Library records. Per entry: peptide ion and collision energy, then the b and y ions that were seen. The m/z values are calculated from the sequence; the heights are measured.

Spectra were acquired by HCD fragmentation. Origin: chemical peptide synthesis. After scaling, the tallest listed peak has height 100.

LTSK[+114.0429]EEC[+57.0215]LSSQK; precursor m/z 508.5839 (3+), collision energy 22
- pico m/z 980.435, int. 5 y8
- pico m/z 962.425, int. 6 b7
- pico m/z 851.393, int. 5 y7
- pico m/z 802.394, int. 4 b6
- pico m/z 722.350, int. 12 y6
- pico m/z 705.830, int. 51 y11++
- pico m/z 689.319, int. 2 b11++
- pico m/z 673.352, int. 5 b5
- pico m/z 655.306, int. 100 y10++
- pico m/z 611.790, int. 7 y9++
- pico m/z 581.774, int. 2 b9++
- pico m/z 562.320, int. 18 y5
- pico m/z 481.716, int. 7 b7++
- pico m/z 449.235, int. 32 y4
- pico m/z 426.200, int. 2 y7++
- pico m/z 401.701, int. 5 b6++
- pico m/z 362.203, int. 7 y3
- pico m/z 361.679, int. 5 y6++
- pico m/z 337.179, int. 2 b5++
- pico m/z 281.663, int. 2 y5++
- pico m/z 275.171, int. 2 y2
- pico m/z 215.139, int. 24 b2
- pico m/z 147.113, int. 4 y1

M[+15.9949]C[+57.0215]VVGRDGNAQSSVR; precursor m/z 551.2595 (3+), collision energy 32
- pico m/z 1005.424, int. 2 b9
- pico m/z 933.438, int. 2 y9
- pico m/z 818.411, int. 3 y8
- pico m/z 761.390, int. 1 y7
- pico m/z 752.868, int. 33 y14++
- pico m/z 719.333, int. 1 b6
- pico m/z 672.853, int. 78 y13++
- pico m/z 647.347, int. 5 y6
- pico m/z 623.318, int. 100 y12++
- pico m/z 576.310, int. 10 y5
- pico m/z 573.784, int. 49 y11++
- pico m/z 545.273, int. 5 y10++
- pico m/z 538.734, int. 2 b10++
- pico m/z 506.210, int. 2 b4
- pico m/z 503.216, int. 3 b9++
- pico m/z 448.251, int. 14 y4
- pico m/z 407.142, int. 15 b3
- pico m/z 361.219, int. 3 y3
- pico m/z 308.073, int. 17 b2
- pico m/z 175.119, int. 7 y1

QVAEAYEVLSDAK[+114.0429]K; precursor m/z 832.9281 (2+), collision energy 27
- pico m/z 1437.722, int. 86 y12
- pico m/z 1366.685, int. 36 y11
- pico m/z 1237.642, int. 69 y10
- pico m/z 1166.605, int. 100 y9
- pico m/z 1003.542, int. 89 y8
- pico m/z 890.425, int. 9 b8
- pico m/z 874.499, int. 57 y7
- pico m/z 791.357, int. 12 b7
- pico m/z 775.431, int. 92 y6
- pico m/z 719.365, int. 13 y12++
- pico m/z 683.846, int. 8 y11++
- pico m/z 662.347, int. 77 y5
- pico m/z 575.315, int. 23 y4
- pico m/z 499.251, int. 19 b5
- pico m/z 460.288, int. 23 y3
- pico m/z 428.214, int. 18 b4
- pico m/z 389.251, int. 18 y2
- pico m/z 299.171, int. 19 b3
- pico m/z 228.134, int. 42 b2
- pico m/z 147.113, int. 10 y1

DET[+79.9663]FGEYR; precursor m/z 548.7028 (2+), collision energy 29
- pico m/z 852.329, int. 3 y6
- pico m/z 671.315, int. 55 y5
- pico m/z 524.246, int. 100 y4
- pico m/z 467.225, int. 10 y3
- pico m/z 426.091, int. 12 b3
- pico m/z 338.182, int. 35 y2
- pico m/z 336.161, int. 12 y5++
- pico m/z 245.077, int. 21 b2
- pico m/z 175.119, int. 8 y1

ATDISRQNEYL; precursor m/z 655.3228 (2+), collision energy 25
- pico m/z 1178.544, int. 14 b10
- pico m/z 1137.553, int. 25 y9
- pico m/z 1022.527, int. 10 y8
- pico m/z 1015.480, int. 100 b9
- pico m/z 909.442, int. 33 y7
- pico m/z 886.438, int. 17 b8
- pico m/z 822.410, int. 7 y6
- pico m/z 772.395, int. 10 b7
- pico m/z 644.336, int. 7 b6
- pico m/z 589.775, int. 22 b10++
- pico m/z 569.280, int. 2 y9++
- pico m/z 538.251, int. 2 y4
- pico m/z 511.767, int. 2 y8++
- pico m/z 508.244, int. 53 b9++
- pico m/z 488.235, int. 3 b5
- pico m/z 443.723, int. 5 b8++
- pico m/z 401.203, int. 8 b4
- pico m/z 295.165, int. 43 y2
- pico m/z 288.119, int. 19 b3
- pico m/z 173.092, int. 13 b2
- pico m/z 132.102, int. 9 y1